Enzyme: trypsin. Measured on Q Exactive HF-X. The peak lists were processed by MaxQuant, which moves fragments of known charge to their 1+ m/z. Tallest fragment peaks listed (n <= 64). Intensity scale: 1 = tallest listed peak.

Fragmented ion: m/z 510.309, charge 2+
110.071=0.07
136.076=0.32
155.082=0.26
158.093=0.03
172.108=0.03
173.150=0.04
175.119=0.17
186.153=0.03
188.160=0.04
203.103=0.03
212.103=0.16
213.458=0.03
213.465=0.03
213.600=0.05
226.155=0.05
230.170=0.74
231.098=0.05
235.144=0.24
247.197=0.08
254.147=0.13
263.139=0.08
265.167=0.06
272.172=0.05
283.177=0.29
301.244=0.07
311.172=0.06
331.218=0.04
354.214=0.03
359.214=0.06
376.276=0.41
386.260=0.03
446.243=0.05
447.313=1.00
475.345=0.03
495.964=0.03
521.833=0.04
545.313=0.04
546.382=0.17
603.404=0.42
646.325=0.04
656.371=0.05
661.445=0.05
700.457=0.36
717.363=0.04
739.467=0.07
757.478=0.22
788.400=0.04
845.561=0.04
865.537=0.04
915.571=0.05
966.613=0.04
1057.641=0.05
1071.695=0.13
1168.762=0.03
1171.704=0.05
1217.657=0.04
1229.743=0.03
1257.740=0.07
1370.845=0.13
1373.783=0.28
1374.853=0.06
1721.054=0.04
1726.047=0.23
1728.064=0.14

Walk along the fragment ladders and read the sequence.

Charge 2+ and m/z 510.309 put the neutral mass of the precursor at 1018.603 Da.

y ladder (C-terminus first), start = water + proton (19.018):
y1 376.276: +357.258 = K(+229.16)
y2 447.313: +71.037 = A
y3 546.382: +99.069 = V
y4 603.404: +57.022 = G
y5 700.457: +97.053 = P
y6 757.478: +57.021 = G
From the last y ion to the intact peptide (MH+): 262.13 = a mass that would fit V + Y

The steps fix {262.13}GPGVAK(+229.16), where a mass stands for residues that they leave open.

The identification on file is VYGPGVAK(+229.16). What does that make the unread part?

262.13: VY, 262.132 by calculation
The peptide's calculated mass is 1018.601 Da.

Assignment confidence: 99%
Identified fragments: 376.276 y1+, 447.313 y2+, 546.382 y3+, 603.404 y4+, 700.457 y5+, 757.478 y6+, 263.139 b2+, 235.144 a2+, 155.082 int GP, 212.103 int GPG, 311.172 int GPGV, 136.076 imm(Y), 230.170 tag ion